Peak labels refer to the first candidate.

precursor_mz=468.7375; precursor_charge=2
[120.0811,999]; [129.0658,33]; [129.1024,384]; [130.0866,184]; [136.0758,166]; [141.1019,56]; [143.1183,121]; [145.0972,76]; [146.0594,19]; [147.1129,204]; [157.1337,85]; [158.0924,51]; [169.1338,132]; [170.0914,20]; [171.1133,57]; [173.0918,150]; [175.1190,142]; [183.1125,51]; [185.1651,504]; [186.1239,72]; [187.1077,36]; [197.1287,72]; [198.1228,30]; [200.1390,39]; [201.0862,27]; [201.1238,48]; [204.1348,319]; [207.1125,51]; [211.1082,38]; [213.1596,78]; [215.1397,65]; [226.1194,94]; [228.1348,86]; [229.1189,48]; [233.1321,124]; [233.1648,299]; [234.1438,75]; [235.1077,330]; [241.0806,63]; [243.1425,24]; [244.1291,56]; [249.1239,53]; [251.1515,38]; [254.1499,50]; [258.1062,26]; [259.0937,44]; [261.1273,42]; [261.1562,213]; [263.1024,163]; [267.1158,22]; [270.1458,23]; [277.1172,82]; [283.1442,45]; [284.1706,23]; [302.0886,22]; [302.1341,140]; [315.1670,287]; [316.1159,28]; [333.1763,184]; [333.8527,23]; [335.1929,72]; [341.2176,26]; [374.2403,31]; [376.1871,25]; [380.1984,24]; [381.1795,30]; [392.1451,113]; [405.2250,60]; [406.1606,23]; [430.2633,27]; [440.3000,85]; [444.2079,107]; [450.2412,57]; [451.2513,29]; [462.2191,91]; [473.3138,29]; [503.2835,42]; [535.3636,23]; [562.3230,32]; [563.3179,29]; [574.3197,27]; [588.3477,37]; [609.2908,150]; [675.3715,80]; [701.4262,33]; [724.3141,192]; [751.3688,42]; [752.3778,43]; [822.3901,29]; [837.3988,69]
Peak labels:
147.1129 y1
204.1348 y2
333.1763 y3
462.2191 y4
609.2908 y5
724.3141 y6
837.3988 y7
213.1596 b2
129.1024 y1-H2O
130.0866 y1-NH3
186.1239 y2-H2O
187.1077 y2-NH3
315.1670 y3-H2O
444.2079 y4-H2O
185.1651 a2
316.1159 internal EEG
376.1871 internal LDF
392.1451 internal DFE
406.1606 internal FEE
120.0811 imm(F)
Suggested sequence: VLDFEEGK [0.99]
Calculated mass: 935.4600 Da
Share of listed intensity explained: 47%
Backbone bonds with an ion: 7 of 7
Protein match: 3-hydroxyacyl-[acyl-carrier-protein] dehydratase FabZ (fabZ, B4F259)
Measured neutral mass: 935.460 Da
Residues whose order the peaks leave open: none

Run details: Organisms in this study: Candida albicans and Proteus mirabilis HI4320. Recorded for this sample: strain: HI4320; medium: KBM cell culture medium; treatment: none (unconditioned medium); time: 5 h. The sample was digested using trypsin. These spectra were measured on Q Exactive HF.